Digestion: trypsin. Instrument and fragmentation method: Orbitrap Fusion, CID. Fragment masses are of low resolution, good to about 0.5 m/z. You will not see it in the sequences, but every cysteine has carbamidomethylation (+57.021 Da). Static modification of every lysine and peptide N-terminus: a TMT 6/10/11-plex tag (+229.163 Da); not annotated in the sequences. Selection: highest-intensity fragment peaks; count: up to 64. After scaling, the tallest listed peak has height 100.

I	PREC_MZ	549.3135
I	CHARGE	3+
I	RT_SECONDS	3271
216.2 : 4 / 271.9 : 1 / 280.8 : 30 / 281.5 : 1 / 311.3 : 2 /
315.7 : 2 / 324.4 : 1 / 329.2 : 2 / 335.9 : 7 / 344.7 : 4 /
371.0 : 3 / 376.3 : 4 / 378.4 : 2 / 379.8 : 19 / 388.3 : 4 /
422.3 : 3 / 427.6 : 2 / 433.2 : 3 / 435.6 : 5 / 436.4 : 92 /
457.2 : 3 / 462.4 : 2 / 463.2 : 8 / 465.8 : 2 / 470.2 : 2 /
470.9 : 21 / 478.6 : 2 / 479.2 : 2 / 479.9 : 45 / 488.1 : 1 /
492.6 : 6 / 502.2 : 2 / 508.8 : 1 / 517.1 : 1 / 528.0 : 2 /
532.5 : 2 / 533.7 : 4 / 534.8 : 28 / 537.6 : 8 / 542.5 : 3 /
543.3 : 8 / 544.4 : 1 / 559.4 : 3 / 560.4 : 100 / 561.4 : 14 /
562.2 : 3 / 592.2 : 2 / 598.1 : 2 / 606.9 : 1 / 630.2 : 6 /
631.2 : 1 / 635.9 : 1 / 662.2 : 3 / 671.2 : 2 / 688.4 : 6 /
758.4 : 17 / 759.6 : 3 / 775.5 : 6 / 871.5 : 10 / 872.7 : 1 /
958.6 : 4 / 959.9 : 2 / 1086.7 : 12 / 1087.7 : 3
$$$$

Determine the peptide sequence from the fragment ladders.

In neutral form, the 3+ precursor at m/z 549.3135 has a mass of 1644.919 Da.

We read the y series from the C-terminus, starting from water plus a proton (19.018):
y1 376.3: +357.3 = K(+229.16)
y2 463.2: +86.9 = S
y3 560.4: +97.2 = P
y4 688.4: +128.0 = Q
y5 775.5: +87.1 = S
Taking the last y ion from MH+ leaves 870.4 = a gap of unknown composition

b-ion series, N-terminus onward, starting at 1.007 (a proton):
b ion 630.2: +629.2 = a gap of unknown composition
b ion 758.4: +128.2 = Q
b ion 871.5: +113.1 = L/I
b ion 958.6: +87.1 = S
b ion 1086.7: +128.1 = Q
Mass difference, last b ion to MH+ minus H2O: 541.2 = a gap of unknown composition

That gives <gap 629.2>QLSQPSK; these steps do not settle the rest. Leu and Ile weigh the same, so both are written L.

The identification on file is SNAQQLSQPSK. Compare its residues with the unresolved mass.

The gap of 629.2 is (tmt)-SNAQ, calculated 629.334.
The peptide's calculated mass is 1644.920 Da.

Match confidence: 0.99
Assignments: y3^2 280.8, y4^2 344.7, y1 376.3, y5^2 388.3, b6^2 436.4, y2 463.2, b7-18^2 470.9, b7^2 479.9, b8-18^2 534.8, y3-18 542.5, y3 560.4, y3 13C 561.4, b4 630.2, b4 13C 631.2, y4 688.4, b5 758.4, b5 13C 759.6, y5 775.5, b6 871.5, b6 13C 872.7, b7 958.6, b8 1086.7, b8 13C 1087.7